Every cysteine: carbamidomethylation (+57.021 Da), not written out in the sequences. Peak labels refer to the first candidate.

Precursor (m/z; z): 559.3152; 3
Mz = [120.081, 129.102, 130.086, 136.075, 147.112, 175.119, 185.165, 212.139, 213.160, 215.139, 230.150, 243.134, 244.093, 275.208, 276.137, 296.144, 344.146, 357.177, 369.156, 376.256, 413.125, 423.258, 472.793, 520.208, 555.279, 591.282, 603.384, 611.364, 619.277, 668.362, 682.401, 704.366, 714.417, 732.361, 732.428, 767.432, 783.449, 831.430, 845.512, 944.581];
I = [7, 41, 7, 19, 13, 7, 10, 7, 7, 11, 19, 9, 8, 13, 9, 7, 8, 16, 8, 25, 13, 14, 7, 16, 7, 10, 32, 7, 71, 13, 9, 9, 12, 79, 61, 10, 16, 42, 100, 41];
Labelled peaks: 147.112 = y1, 275.208 = y2, 376.256 = y3, 603.384 = y5, 732.428 = y6, 845.512 = y7, 423.258 = y7++, 944.581 = y8, 472.793 = y8++, 276.137 = b2, 520.208 = b4, 619.277 = b5, 732.361 = b6, 831.430 = b7, 129.102 = y1-H2O, 130.086 = y1-NH3, 714.417 = y6-H2O, 212.139 = b2-CH4SO, 555.279 = b5-CH4SO, 668.362 = b6-CH4SO, 767.432 = b7-CH4SO, 591.282 = a5, 704.366 = a6, 185.165 = int. VL-CO, 213.160 = int. VL, 215.139 = int. IT, 230.150 = int. TK, 243.134 = int. LE, 244.093 = int. EN, 344.146 = int. EDV, 357.177 = int. LEN
Putative peptide: M[Oxidation]KEDVLVLENITKK
Posterior probability: 99%
Modifications: oxidation on M1; Formula: C73H130N18O24S; Theoretical neutral mass: 1674.9226 Da; Precursor mass error: +0.7 ppm; Explained intensity: 89%; Bonds covered: 10 of 13; Neutral mass: 1674.924 Da; Residues the ladder does not order: M1-K2, E3-D4, N10-I11

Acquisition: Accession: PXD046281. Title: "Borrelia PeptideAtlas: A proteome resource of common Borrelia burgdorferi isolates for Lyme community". The sample is from Borreliella burgdorferi. Experimental condition: run type: fraction series; strain: B31-5A4; extract: total proteome, high pH reversed-phase fractionation; fraction: fraction 4.